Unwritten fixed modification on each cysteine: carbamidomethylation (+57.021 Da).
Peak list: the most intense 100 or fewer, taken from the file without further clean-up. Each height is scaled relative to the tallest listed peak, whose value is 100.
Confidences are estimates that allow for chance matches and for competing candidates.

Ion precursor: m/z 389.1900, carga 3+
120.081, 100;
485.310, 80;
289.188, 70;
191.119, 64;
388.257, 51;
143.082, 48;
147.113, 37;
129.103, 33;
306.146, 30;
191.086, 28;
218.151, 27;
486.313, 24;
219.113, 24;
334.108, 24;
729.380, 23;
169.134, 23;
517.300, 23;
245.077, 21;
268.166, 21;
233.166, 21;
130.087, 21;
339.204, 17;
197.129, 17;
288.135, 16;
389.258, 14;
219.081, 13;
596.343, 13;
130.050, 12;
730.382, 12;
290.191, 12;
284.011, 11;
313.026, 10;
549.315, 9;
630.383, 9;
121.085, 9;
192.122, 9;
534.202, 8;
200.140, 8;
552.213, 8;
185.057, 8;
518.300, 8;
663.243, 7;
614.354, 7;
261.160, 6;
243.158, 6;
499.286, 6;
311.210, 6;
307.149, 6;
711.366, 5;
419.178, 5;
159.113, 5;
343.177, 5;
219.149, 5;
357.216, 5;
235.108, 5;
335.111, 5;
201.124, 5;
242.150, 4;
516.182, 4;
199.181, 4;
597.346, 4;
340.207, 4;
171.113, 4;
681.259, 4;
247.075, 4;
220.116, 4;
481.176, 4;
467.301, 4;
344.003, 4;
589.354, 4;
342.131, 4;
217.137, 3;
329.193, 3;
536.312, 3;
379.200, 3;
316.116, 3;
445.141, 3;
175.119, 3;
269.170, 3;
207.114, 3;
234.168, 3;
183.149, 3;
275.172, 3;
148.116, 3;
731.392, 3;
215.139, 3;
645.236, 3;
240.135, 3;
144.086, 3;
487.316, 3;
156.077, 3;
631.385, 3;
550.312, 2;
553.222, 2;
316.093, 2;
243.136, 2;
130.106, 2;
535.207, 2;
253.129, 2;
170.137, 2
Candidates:
* AFSMDEPVAAK (0.99)
Mods: none; Bond coverage: 8 of 10; Neutral mass: 1164.548 Da; Residues the ladder does not order: A1-F2, P7-V8
Peaks accounted for: 147.113 y_1 +K; 218.151 y_2 +A; 289.188 y_3 +A; 485.310 y_5 +PV; 243.158 y_5(2+); 614.354 y_6 +E; 729.380 y_7 +D; 219.113 b_2 +AF; 306.146 b_3 +S; 552.213 b_5 +MD; 681.259 b_6 +E; 129.103 y_1-H2O; 130.087 y_1-NH3; 200.140 y_2-H2O; 201.124 y_2-NH3; 596.343 y_6-H2O; 711.366 y_7-H2O; 288.135 b_3-H2O; 419.178 b_4-H2O; 534.202 b_5-H2O; 663.243 b_6-H2O; 191.119 a_2; 143.082 int AA; 169.134 int PV-CO; 171.113 int VA; 191.086 int SM-CO; 197.129 int PV; 207.114 int FS-CO; 219.081 int SM; 235.108 int FS; 242.150 int VAA; 245.077 int DE; 247.075 int MD; 268.166 int PVA; 334.108 int SMD; 339.204 int PVAA; 342.131 int DEP; 481.176 int FSMD; 120.081 immonium F; 121.085 immonium F iso1; 130.106 y_1-H2O iso1; 144.086 int AA iso1; 148.116 y_1 iso1; 170.137 int PV-CO iso1; 192.122 a_2 iso1; 220.116 b_2 iso1; 269.170 int PVA iso1; 290.191 y_3 iso1; 307.149 b_3 iso1; 335.111 int SMD iso1; 340.207 int PVAA iso1; 486.313 y_5 iso1; 487.316 y_5 iso2; 535.207 b_5-H2O iso1; 597.346 y_6-H2O iso1; 730.382 y_7 iso1; 731.392 y_7 iso2

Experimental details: The specimen is from Homo sapiens. The proteins had been digested by trypsin. Ions fragmented via HCD.